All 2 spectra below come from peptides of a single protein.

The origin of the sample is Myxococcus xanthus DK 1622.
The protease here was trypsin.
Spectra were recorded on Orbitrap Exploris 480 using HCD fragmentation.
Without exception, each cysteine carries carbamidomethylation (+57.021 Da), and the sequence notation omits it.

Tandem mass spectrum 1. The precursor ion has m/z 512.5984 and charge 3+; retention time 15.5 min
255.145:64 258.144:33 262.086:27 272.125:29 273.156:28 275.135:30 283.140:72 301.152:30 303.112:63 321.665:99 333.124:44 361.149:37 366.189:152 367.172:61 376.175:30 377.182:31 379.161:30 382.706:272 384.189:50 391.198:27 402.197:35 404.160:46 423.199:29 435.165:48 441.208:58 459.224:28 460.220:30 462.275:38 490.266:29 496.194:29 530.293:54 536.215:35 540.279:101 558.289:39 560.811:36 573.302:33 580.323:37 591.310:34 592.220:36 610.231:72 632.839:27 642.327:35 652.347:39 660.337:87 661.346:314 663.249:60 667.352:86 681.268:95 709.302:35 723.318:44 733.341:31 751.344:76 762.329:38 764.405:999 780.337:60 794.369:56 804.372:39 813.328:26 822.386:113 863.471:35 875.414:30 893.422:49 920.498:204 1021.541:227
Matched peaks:
- internal VTG, 258.14
- b3, 272.13
- internal VGGS, 301.15
- y7++, 382.71
- y11++, 560.81
- y5, 580.32
- y13++, 632.84
- y14-H2O++, 652.35
- y14++, 661.35
- y6, 667.35
- y7, 764.41
- y8, 863.47
- y9, 920.50
- y10, 1021.54
Assignment: DVGGSVTGVPSGYGKR (0.99)

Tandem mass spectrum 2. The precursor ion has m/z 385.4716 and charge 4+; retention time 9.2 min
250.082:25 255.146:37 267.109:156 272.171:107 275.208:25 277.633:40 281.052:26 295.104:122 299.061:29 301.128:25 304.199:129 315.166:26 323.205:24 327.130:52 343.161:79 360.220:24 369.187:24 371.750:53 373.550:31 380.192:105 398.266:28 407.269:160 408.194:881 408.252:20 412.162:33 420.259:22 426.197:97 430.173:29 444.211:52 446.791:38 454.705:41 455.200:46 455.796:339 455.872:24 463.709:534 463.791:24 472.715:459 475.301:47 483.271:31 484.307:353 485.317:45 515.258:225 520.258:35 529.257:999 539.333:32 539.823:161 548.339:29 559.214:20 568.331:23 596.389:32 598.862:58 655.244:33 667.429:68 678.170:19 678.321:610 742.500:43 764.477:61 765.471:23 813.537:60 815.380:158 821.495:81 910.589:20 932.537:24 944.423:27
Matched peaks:
- y2, 275.21
- y8+++, 304.20
- a4, 315.17
- y9+++, 323.21
- b4, 343.16
- y6++, 371.75
- y7-H2O++, 398.27
- y7++, 407.27
- b5-H2O, 426.20
- b5, 444.21
- y8-H2O++, 446.79
- y8++, 455.80
- y9-H2O++, 475.30
- y9++, 484.31
- y10-H2O++, 539.33
- y10-NH3++, 539.82
- y10++, 548.34
- y11++, 598.86
- y6, 742.50
- y7, 813.54
- y8, 910.59
Assignment: DGAVTQGPATRPLKK (0.99)
Likely interfering peptide: VIEHYENPR, charge 3, m/z 386.20; its peaks: y2 272.17, y4 515.26, y5 678.32, y6 815.38, y7 944.42

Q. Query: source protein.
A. Iron-sulfur cluster-binding protein, Rieske family (MXAN_7381, Q1CVT5).

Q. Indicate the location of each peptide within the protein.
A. DVGGSVTGVPSGYGKR (181-196), DGAVTQGPATRPLKK (242-256).

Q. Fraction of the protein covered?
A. Of 272 residues, they cover 31 (11%).